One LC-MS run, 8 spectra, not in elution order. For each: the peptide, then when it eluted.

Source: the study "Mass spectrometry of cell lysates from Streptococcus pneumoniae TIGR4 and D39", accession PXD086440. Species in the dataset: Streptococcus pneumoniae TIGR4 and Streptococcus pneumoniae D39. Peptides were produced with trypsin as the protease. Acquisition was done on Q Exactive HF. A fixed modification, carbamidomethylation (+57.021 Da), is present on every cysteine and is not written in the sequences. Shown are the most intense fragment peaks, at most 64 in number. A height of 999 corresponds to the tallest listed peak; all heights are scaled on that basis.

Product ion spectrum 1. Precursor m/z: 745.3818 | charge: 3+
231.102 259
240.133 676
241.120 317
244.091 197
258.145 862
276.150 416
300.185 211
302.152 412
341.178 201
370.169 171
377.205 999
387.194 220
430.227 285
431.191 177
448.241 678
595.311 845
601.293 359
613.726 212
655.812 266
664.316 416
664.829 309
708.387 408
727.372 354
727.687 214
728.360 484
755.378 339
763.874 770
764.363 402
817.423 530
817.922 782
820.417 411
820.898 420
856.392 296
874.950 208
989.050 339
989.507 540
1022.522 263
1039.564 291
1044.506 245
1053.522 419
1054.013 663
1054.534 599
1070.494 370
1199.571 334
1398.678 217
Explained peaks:
- 240.133: b2-H2O
- 241.120: b2-NH3
- 244.091: internal-NE
- 258.145: b2
- 377.205: y3
- 387.194: b3
- 430.227: y4-H2O
- 448.241: y4
- 595.311: y5
- 601.293: b5
- 655.812: b11-NH3²⁺
- 664.316: b11²⁺
- 708.387: y6
- 728.360: b12²⁺
- 763.874: b13²⁺
- 817.423: y14²⁺
- 817.922: y14²⁺ iso1
- 820.417: b14²⁺
- 874.950: y15²⁺
- 1022.522: y9
- 1044.506: b18²⁺
- 1053.522: y18²⁺
Assignment: KEEVDLRNEVDQAIFATEK
Chance of being right: 0.99
Retention time: 74.6 min

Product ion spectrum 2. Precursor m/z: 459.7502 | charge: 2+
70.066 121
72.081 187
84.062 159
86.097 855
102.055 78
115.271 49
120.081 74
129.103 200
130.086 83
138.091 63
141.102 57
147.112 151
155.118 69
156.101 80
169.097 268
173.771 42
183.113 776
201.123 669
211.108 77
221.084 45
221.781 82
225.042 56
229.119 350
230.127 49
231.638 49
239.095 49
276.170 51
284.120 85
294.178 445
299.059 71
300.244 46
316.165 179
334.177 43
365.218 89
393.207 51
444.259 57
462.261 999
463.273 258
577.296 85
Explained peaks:
- 70.066: imm(P)
- 72.081: imm(V)
- 86.097: imm(L/I)
- 102.055: a1
- 120.081: imm(F)
- 129.103: y1-H2O
- 130.086: y1-NH3
- 141.102: internal-PA-CO
- 147.112: y1
- 169.097: internal-PA
- 201.123: a2
- 211.108: b2-H2O
- 229.119: b2
- 231.638: y4²⁺
- 276.170: y2-H2O
- 284.120: internal-DPA
- 294.178: y2
- 316.165: internal-PAF
- 365.218: y3
- 444.259: y4-H2O
- 577.296: y5
Assignment: EVLDPAFK
Chance of being right: 0.99
Retention time: 55.8 min

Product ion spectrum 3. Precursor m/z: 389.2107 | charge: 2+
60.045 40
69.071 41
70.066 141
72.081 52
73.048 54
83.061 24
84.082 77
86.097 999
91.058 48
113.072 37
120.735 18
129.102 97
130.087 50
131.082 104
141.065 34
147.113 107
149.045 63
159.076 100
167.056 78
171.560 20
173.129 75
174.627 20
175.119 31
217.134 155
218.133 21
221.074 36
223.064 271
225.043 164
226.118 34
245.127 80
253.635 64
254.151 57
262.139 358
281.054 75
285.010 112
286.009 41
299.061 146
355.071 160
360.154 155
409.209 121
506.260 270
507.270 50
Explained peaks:
- 60.045: imm(S)
- 70.066: imm(P)
- 84.082: imm(K-NH3)
- 86.097: imm(L/I)
- 129.102: y1-H2O
- 130.087: y1-NH3
- 131.082: a2
- 141.065: b2-H2O
- 147.113: y1
- 159.076: b2
- 217.134: internal-PF-CO
- 245.127: internal-PF
- 253.635: y4²⁺
- 254.151: b3-H2O
- 262.139: y2
- 360.154: internal-PFD
- 409.209: y3
- 506.260: y4
Assignment: ASIPFDK
Chance of being right: 0.99
Retention time: 49.5 min

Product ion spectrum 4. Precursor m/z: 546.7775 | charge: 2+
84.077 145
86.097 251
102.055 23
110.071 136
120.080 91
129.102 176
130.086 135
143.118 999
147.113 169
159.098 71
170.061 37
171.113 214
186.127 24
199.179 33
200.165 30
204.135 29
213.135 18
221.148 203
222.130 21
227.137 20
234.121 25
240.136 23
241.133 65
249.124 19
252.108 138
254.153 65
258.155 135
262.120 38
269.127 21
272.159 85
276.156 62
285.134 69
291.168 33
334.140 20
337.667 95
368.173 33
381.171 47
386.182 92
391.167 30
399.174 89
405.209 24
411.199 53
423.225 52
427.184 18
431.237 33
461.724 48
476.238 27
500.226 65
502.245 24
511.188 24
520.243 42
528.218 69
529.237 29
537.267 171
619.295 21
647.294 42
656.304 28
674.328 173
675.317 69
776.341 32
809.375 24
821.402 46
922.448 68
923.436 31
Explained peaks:
- 86.097: imm(L/I)
- 102.055: imm(E)
- 110.071: imm(H)
- 120.080: imm(F)
- 129.102: y1-H2O
- 130.086: y1-NH3
- 143.118: a2
- 147.113: y1
- 171.113: b2
- 249.124: internal-TF
- 252.108: internal-HN
- 254.153: b3-H2O
- 262.120: internal-NF
- 272.159: b3
- 276.156: y2
- 285.134: internal-FH
- 337.667: y5²⁺
- 368.173: internal-TFH-H2O
- 386.182: internal-TFH
- 405.209: y3-H2O
- 411.199: y6²⁺
- 423.225: y3
- 461.724: y7²⁺
- 500.226: internal-TFHN
- 520.243: y4-NH3
- 528.218: internal-HNFE
- 537.267: y4
- 656.304: y5-H2O
- 674.328: y5
- 821.402: y6
- 922.448: y7
Assignment: GITFHNFEK
Chance of being right: 0.99
Retention time: 50.9 min

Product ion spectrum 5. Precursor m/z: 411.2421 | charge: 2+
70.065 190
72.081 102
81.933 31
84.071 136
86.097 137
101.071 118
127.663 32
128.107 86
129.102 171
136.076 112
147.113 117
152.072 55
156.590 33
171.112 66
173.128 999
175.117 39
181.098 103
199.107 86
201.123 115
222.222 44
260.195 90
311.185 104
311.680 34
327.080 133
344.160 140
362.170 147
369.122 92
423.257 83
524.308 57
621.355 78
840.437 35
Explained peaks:
- 70.065: imm(P)
- 72.081: imm(V)
- 86.097: imm(L/I)
- 129.102: y1-H2O
- 136.076: imm(Y)
- 147.113: y1
- 171.112: internal-PT-CO
- 173.128: a2
- 181.098: internal-PT-H2O
- 199.107: internal-PT
- 201.123: b2
- 260.195: y2
- 311.185: y5²⁺
- 344.160: internal-PTY-H2O
- 362.170: internal-PTY
- 423.257: y3
- 524.308: y4
- 621.355: y5
Assignment: TVPTYLK
Chance of being right: 0.99
Retention time: 47.2 min

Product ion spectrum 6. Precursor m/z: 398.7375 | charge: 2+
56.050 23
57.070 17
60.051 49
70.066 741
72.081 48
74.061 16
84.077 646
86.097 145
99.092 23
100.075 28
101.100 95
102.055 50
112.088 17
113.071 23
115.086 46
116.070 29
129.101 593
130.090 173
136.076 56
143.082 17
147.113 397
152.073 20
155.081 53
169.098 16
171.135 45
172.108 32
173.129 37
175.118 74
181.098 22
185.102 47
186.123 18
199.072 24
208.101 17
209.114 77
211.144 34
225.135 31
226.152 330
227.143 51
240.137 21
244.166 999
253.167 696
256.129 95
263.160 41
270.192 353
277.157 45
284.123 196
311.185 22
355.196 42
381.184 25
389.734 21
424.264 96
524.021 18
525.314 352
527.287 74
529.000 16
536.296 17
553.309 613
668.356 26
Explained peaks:
- 70.066: imm(P)
- 86.097: imm(L/I)
- 102.055: imm(E)
- 112.088: imm(R-NH3)
- 129.101: y1-H2O
- 147.113: y1
- 155.081: internal-PG
- 227.143: y2-NH3
- 244.166: y2
- 253.167: b2-NH3
- 270.192: b2
- 277.157: b5²⁺
- 284.123: internal-PGE
- 311.185: internal-RPG
- 355.196: y3-H2O
- 389.734: precursor-H2O²⁺
- 424.264: b4
- 525.314: a5
- 527.287: y5
- 553.309: b5
Assignment: LRPGEPK
Chance of being right: 0.90
Retention time: 13.0 min

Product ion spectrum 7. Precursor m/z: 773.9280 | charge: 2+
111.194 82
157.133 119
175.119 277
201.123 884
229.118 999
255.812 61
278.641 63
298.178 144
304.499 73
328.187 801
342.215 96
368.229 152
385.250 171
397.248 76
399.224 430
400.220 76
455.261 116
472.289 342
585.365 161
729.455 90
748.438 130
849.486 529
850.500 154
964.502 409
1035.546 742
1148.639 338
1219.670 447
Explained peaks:
- 175.119: y1
- 201.123: a2
- 229.118: b2
- 298.178: internal-ISP
- 328.187: b3
- 368.229: y3-NH3
- 385.250: y3
- 399.224: b4
- 455.261: y4-NH3
- 472.289: y4
- 585.365: y5
- 748.438: y6
- 849.486: y7
- 964.502: y8
- 1035.546: y9
- 1148.639: y10
- 1219.670: y11
Assignment: DLVAIADTYISPIR
Chance of being right: 0.99
Retention time: 83.1 min

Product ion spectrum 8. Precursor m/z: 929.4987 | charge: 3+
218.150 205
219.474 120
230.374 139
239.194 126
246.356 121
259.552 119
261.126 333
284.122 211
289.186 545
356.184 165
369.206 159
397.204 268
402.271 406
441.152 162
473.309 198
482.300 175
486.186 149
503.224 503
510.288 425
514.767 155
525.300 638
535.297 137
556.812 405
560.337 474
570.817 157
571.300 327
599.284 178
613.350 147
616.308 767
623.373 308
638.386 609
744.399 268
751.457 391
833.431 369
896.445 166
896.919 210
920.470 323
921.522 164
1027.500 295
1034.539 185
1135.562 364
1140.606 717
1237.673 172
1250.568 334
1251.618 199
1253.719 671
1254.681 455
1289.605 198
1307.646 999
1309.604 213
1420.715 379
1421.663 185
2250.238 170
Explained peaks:
- 218.150: y2
- 261.126: b2
- 284.122: internal-PDA
- 289.186: y3
- 402.271: y4
- 473.309: y5
- 503.224: b4
- 510.288: internal-PDALL
- 560.337: y6
- 570.817: b10²⁺
- 599.284: b5-NH3
- 616.308: b5
- 623.373: internal-PDALLI
- 744.399: b6
- 920.470: y9
- 1034.539: y10
- 1135.562: y11
- 1140.606: b10
- 1254.681: y24-H2O²⁺
- 1289.605: y13-H2O
- 1307.646: y13
- 1420.715: y14
Assignment: LM(ox)NQIKPDALLILGDTNSCLSAIAAK
Chance of being right: 0.99
Retention time: 87.0 min